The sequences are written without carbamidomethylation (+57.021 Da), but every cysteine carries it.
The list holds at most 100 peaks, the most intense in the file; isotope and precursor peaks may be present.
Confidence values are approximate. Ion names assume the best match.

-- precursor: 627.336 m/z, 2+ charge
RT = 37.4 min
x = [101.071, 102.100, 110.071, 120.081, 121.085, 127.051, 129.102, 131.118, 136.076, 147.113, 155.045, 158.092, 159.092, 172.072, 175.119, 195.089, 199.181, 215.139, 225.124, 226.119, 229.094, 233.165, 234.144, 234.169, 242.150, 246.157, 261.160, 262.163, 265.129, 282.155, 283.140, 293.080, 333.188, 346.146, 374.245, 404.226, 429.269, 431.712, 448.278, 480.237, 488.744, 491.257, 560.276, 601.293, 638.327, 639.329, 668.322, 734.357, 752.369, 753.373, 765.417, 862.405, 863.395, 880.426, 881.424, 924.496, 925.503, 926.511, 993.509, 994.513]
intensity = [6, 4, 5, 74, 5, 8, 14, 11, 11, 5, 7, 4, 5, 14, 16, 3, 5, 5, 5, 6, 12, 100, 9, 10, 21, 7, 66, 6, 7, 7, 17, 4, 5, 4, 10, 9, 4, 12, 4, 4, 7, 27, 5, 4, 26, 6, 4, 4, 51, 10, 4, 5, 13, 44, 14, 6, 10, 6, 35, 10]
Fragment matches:
175.119: y1 +R
246.157: y2 +A
333.188: y3 +S
404.226: y4 +A
491.257: y5 +S
638.327: y6 +F
752.369: y7 +N
880.426: y8 +Q
993.509: y9 +L
261.160: b2 +LF
374.245: b3 +L
158.092: y1-NH3
734.357: y7-H2O
863.395: y8-NH3
431.712: y8-H2O++
488.744: y9-NH3++
233.165: a2
242.150: internal LQ
101.071: imm(Q)
120.081: imm(F)
121.085: imm(F) isotope
234.169: a2 isotope
262.163: b2 isotope
639.329: y6 isotope
753.373: y7 isotope
881.424: y8 isotope
994.513: y9 isotope
Suggested sequence: LFLQNFSASAR
ID confidence: 99%
Cleavages seen: 9 of 10

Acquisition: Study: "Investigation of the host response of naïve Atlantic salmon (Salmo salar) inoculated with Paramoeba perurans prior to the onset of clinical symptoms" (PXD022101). The sample material stems from Salmo salar. Recorded for this sample: material: blood serum. Proteolytic enzyme: trypsin. The mass spectrometer used was Q Exactive, with HCD as the fragmentation method.